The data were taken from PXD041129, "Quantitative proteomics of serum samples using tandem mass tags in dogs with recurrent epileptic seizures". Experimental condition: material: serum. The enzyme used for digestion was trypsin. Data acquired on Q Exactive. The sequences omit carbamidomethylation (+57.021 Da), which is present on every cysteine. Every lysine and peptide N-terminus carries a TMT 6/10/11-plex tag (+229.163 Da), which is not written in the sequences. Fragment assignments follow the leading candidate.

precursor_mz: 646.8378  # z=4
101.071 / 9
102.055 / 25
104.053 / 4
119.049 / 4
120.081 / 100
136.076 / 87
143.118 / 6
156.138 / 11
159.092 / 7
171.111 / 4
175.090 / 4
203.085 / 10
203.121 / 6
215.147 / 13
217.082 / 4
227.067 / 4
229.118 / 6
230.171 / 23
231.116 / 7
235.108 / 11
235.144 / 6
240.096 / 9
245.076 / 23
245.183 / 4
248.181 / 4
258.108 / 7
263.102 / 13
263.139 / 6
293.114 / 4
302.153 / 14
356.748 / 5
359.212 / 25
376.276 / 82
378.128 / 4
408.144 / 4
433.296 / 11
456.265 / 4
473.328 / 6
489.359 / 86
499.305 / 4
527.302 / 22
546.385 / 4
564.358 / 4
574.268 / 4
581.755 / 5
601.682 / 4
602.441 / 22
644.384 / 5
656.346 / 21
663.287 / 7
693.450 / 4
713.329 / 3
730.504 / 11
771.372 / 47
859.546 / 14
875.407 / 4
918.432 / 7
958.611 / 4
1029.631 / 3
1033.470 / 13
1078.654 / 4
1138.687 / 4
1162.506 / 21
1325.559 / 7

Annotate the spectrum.
376.276 → y1 +K
489.359 → y2 +I
245.183 → y2²⁺
602.441 → y3 +I
730.504 → y4 +Q
859.546 → y5 +E
958.611 → y6 +V
359.212 → b1 +E
456.265 → b2 +P
527.302 → b3 +A
656.346 → b4 +E
771.372 → b5 +D
918.432 → b6 +F
1033.470 → b7 +D
1162.506 → b8 +E
1325.559 → b9 +Y
499.305 → a3
143.118 → int AV-CO
171.111 → int AV
175.090 → int MA-CO
203.085 → int MA
203.121 → int VM-CO
217.082 → int ED-CO
227.067 → int ED-H2O
229.118 → int VE
231.116 → int VM
235.108 → int DF-CO
235.144 → int YV-CO
240.096 → int EQ-H2O
245.076 → int ED
258.108 → int EQ
263.102 → int DF
263.139 → int YV
293.114 → int EY
302.153 → int VMA
378.128 → int DFD
101.071 → Imm-Q
102.055 → Imm-E
104.053 → Imm-M
120.081 → Imm-F
136.076 → Imm-Y
230.171 → whole tag

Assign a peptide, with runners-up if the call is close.
EPAEDFDEYVMAVEQIIK, confident, 99%

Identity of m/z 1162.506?
For m/z 1162.506, the assignment is b8: the first 8 residues (EPAEDFDE), charge 1+.